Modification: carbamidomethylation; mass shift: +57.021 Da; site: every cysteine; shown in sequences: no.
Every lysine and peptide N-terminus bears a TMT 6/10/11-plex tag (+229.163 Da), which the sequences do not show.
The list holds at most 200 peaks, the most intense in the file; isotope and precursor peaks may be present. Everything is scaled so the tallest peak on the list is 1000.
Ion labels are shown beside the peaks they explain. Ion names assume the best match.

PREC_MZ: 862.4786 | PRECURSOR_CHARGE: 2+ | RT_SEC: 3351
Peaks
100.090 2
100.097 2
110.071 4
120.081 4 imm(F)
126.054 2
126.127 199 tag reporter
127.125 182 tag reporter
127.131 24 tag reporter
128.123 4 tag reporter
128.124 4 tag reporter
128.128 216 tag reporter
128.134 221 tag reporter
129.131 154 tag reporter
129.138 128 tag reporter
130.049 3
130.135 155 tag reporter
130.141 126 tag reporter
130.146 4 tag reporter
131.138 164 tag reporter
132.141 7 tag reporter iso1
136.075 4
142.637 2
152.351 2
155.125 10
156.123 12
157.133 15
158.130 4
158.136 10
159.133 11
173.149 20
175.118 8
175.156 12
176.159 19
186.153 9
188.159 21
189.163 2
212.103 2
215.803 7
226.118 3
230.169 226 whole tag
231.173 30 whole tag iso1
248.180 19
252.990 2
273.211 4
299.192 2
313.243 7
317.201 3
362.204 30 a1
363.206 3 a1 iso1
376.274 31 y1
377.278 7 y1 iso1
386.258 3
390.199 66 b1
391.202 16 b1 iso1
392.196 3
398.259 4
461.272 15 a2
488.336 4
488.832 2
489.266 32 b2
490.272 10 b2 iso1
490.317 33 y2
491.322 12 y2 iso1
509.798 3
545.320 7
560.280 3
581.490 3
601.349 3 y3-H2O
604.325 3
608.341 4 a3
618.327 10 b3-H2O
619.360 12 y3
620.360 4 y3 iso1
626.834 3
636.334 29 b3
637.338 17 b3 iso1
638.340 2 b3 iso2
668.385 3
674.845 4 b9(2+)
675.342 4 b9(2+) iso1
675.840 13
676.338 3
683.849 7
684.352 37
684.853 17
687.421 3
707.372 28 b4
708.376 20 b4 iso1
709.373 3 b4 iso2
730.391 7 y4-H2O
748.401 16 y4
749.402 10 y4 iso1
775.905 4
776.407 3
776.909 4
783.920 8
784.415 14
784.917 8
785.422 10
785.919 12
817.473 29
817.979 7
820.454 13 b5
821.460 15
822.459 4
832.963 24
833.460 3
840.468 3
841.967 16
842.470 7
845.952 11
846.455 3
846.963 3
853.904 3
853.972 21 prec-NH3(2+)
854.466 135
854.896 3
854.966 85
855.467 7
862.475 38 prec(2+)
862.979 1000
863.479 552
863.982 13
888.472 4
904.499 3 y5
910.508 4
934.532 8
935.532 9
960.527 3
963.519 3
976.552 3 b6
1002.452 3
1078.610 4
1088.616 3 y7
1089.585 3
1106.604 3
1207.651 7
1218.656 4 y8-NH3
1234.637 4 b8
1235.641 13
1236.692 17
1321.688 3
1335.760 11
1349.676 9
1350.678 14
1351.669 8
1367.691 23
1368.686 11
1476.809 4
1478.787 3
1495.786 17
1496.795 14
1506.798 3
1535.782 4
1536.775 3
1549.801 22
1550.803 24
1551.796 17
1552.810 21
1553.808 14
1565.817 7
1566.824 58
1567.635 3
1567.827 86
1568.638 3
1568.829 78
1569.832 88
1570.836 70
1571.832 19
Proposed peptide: CVFALREENK [almost certain, 99%]
Mods: only the fixed ones; Elemental formula: C70[13C]8H128N18[15N]2O21S; Calculated mass: 1722.9493 Da; Precursor mass error: -3.8 ppm; Share of listed intensity explained: 44%; Bonds covered: 9 of 9; Precursor neutral mass: 1722.943 Da

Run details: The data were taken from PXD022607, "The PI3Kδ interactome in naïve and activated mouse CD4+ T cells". The sample is from Mus musculus. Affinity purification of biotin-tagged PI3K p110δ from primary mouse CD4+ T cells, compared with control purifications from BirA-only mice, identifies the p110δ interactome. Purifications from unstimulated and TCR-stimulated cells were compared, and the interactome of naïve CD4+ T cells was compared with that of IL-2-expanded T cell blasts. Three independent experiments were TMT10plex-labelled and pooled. Sample details: material: CD4+ T cell blasts; extract: streptavidin affinity purification; mixed: p110δ-AviTag vs control pull-down, unstimulated vs TCR-stimulated. Digested with trypsin. Instrument = Q Exactive Plus; fragmentation = HCD.